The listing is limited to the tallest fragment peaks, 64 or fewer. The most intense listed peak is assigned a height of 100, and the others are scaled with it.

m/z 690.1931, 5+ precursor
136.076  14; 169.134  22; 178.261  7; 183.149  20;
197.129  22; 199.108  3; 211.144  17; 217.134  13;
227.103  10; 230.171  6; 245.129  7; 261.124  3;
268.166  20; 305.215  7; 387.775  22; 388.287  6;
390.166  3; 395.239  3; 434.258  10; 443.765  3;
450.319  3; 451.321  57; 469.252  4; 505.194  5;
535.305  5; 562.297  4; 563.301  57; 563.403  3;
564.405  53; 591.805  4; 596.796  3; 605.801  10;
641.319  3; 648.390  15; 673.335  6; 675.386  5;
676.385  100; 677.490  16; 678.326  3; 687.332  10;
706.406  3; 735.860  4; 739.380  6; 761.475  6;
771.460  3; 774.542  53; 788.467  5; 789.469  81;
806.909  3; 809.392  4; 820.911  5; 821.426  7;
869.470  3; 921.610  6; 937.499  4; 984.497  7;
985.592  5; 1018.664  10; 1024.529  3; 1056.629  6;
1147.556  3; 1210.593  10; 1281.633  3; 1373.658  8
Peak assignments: 136.076 is Y immonium | 169.134 is internal PV-28 | 183.149 is internal IP-28 | 197.129 is internal PV | 199.108 is internal PE-28 | 211.144 is internal IP | 217.134 is internal PF-28 | 227.103 is internal PE | 245.129 is internal PF | 261.124 is internal YP | 268.166 is internal PVA | 305.215 is tag ion | 387.775 is y4(2+) | 390.166 is internal PEY | 434.258 is b1 | 451.321 is y1 | 505.194 is internal PEYD | 535.305 is a2 | 563.301 is b2 | 564.405 is y2 | 648.390 is a3 | 676.385 is b3 | 677.490 is y3 | 706.406 is internal K[TMTpro]SGE | 761.475 is a4 | 771.460 is b4-18 | 774.542 is y4 | 789.469 is b4 | 921.610 is y5 | 937.499 is internal PEYDK[TMTpro] | 985.592 is b6 | 1018.664 is y6 | 1024.529 is internal PEYDK[TMTpro]S | 1056.629 is b7
Leading candidate: [TMTpro]-EEIIPVAPEYDK[TMTpro]SGEYPFPLIK[TMTpro]
Certainty: confident, 99%
Not ruled out: none close
Mods: a TMTpro tag on the N-terminus, a TMTpro tag on K12 and a TMTpro tag on K22
Molecular formula: C144[13C]21H255N27[15N]6O45
Calculated mass: 3445.9206 Da
Mass error: +2.5 ppm
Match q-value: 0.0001
Protein match: Medium-chain specific acyl-CoA dehydrogenase, mitochondrial (Acadm, P45952)
Location: 58-79
Order taken from the database: P5-V6, P8-Y16

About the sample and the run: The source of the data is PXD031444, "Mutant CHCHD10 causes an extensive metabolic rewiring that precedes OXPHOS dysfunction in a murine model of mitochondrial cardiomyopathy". The biological source of the sample is Mus musculus. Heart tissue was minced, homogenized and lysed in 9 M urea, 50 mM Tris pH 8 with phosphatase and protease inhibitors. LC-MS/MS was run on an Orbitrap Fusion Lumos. Sample details: material: heart. Digestion enzyme: trypsin. Acquired on Orbitrap Fusion Lumos with HCD.